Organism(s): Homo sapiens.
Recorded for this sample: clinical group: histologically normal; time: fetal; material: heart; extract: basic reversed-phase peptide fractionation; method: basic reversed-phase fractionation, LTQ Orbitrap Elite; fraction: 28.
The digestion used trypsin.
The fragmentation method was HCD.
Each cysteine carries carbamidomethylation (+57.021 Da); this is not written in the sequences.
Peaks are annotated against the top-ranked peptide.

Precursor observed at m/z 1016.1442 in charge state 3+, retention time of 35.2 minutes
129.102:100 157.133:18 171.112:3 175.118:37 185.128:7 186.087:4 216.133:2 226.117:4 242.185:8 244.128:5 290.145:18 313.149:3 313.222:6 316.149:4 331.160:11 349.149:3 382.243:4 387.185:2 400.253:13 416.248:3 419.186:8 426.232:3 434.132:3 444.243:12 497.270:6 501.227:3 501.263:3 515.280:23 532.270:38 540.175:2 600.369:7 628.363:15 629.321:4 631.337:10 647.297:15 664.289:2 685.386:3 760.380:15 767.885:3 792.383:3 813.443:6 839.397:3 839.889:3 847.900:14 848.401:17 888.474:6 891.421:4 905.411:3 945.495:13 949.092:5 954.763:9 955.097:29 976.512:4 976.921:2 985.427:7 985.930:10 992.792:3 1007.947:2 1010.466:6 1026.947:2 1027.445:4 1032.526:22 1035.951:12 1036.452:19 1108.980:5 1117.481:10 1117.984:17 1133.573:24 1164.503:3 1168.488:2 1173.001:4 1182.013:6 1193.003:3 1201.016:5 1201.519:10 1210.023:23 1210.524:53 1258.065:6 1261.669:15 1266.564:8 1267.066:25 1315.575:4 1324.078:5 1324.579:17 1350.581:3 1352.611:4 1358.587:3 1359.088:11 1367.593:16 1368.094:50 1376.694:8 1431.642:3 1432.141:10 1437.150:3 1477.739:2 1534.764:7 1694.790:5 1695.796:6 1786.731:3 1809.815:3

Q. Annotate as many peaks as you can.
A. 1210.524 (y21 2+ isotope), 532.270 (y4), 175.118 (y1), 955.097 (y25 3+ isotope), 1133.573 (y10), 1210.023 (y21 2+), 515.280 (b5), 1032.526 (y9), 1036.452 (y18 2+ isotope), 290.145 (y2), 157.133 (a2), 848.401 (y15 2+ isotope), 1117.984 (y19 2+ isotope), 1367.593 (y24 2+), 760.380 (y6), 1261.669 (y11), 647.297 (y5), 628.363 (b6), 847.900 (y15 2+), 945.495 (y8), 400.253 (b4), 444.243 (LKSD internal), 1035.951 (y18 2+), 1359.088 (y24-NH3 2+), 331.160 (KSD internal), 1201.519 (y21-NH3 2+), 631.337 (y11 2+), 1117.481 (y19 2+), 985.930 (y17 2+ isotope), 954.763 (y25 3+), 242.185 (LK internal), 419.186 (y3), 1266.564 (y22 2+), 1376.694 (y12), 985.427 (y17 2+), 1534.764 (y14), 185.128 (b2), 600.369 (a6), 313.222 (b3), 497.270 (b5-H2O), 1695.796 (y15 isotope), 1010.466 (precursor-NH3 3+), 813.443 (b8), 888.474 (y7), 1258.065 (b23 2+), 1324.078 (y23 2+), 1694.790 (y15), 244.128 (DK internal), 1108.980 (y19-NH3 2+), 1201.016 (y21-H2O 2+), 316.149 (SDI internal), 976.512 (b9), 1315.575 (y23-NH3 2+), 186.087 (GQ internal), 382.243 (b4-H2O), 1027.445 (y18-NH3 2+), 1173.001 (y20-NH3 2+), 1352.611 (b12), 313.149 (KSD-H2O internal), 905.411 (y16 2+), 1431.642 (y25 2+), 434.132 (DCGT internal), 767.885 (y14 2+), 685.386 (b7), 171.112 (IG internal), 1809.815 (y16), 1358.587 (y24-H2O 2+), 349.149 (GQY internal), 976.921 (y17-NH3 2+), 1477.739 (y13), 1026.947 (y18-H2O 2+), 1007.947 (b18 2+), 540.175 (YTCD internal), 216.133 (KS internal)

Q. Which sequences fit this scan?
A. ALKSDIGQYTCDCGTDKTSGKLDIEDR 0.99